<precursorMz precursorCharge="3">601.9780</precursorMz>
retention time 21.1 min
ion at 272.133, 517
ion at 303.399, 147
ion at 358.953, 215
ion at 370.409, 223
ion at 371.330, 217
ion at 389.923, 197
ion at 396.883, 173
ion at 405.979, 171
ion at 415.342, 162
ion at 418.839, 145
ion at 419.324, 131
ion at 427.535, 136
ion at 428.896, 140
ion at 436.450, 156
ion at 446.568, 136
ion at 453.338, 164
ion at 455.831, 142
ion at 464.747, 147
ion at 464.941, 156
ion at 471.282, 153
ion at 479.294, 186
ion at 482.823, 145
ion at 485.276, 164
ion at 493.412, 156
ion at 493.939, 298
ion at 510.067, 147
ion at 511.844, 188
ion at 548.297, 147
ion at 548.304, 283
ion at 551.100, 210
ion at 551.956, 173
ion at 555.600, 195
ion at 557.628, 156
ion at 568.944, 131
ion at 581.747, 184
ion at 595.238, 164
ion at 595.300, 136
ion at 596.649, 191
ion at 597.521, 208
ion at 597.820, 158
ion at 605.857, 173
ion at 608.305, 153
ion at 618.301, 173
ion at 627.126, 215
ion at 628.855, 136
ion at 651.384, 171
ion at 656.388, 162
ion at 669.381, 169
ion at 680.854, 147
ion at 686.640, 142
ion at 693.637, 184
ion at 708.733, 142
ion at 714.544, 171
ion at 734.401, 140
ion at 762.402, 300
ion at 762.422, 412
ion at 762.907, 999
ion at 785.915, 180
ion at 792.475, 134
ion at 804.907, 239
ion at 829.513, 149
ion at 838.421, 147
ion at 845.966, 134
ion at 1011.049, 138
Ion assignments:
595.238: y5
272.133: b2
669.381: b11²⁺
762.402: b13²⁺
Leading candidate: RDPRIKMALQQEGFD (high, 90%)
Modified residues: none; Elemental formula: C77H126N24O24S; Share of listed intensity explained: 9%; From protein: Neuroendocrine convertase 2 (Pcsk2, P21661); Position in protein: 90-104; Taxon: Mus musculus; Measured neutral mass: 1802.912 Da; Order not shown by the fragments: R1-D2, P3-Q10, E12-G13, F14-D15

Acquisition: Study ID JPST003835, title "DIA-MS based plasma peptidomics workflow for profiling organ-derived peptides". In terms of species, the sample is from Mus musculus. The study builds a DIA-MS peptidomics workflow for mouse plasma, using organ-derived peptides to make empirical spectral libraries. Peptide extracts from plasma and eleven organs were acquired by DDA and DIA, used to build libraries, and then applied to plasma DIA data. The sample: material: hippocampus; extract: endogenous peptide extract. Protease: none. Spectrometer: timsTOF HT.